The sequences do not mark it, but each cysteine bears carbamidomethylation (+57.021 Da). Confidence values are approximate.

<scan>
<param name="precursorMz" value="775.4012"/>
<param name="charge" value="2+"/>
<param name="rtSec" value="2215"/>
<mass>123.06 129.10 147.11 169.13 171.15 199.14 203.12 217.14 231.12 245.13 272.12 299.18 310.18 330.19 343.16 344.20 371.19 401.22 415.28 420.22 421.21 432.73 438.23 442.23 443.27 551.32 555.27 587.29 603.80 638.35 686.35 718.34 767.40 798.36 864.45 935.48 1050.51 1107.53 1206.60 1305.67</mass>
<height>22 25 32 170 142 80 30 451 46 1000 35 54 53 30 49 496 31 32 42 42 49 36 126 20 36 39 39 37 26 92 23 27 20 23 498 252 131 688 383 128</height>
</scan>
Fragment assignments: 129.10 [y1-H2O] | 147.11 [y1] | 171.15 [int(VV-CO)] | 199.14 [int(VV)] | 203.12 [int(MV-CO)] | 217.14 [a2] | 231.12 [int(MV)] | 245.13 [b2] | 272.12 [int(VGD)] | 310.18 [y2] | 330.19 [int(MVV)] | 343.16 [int(VGDA)] | 344.20 [b3] | 371.19 [int(VVGD)] | 415.28 [a4] | 420.22 [y3-H2O] | 421.21 [y3-NH3] | 432.73 [y7^2] | 438.23 [y3] | 443.27 [b4] | 551.32 [y4] | 555.27 [int(PESIQ)] | 603.80 [y11^2] | 638.35 [y5] | 686.35 [b7] | 718.34 [int(PESIQY)] | 767.40 [y6] | 864.45 [y7] | 935.48 [y8] | 1050.51 [y9] | 1107.53 [y10] | 1206.60 [y11] | 1305.67 [y12]
Potential peptides:
1) LMVVGDAPESIQYK: 99%
Mods: none
Elemental formula: C69H112N16O22S
Explained intensity: 94%
Neutral mass: 1548.788 Da
Order not fixed by the main ion series: L1-M2

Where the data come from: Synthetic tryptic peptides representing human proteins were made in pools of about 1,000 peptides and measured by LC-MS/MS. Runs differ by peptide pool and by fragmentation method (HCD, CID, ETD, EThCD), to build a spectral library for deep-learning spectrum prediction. The sample: run type: standard; material: synthetic tryptic peptide pool. How were the spectra acquired? On Orbitrap Fusion ETD, using HCD. Source: synthetic peptides.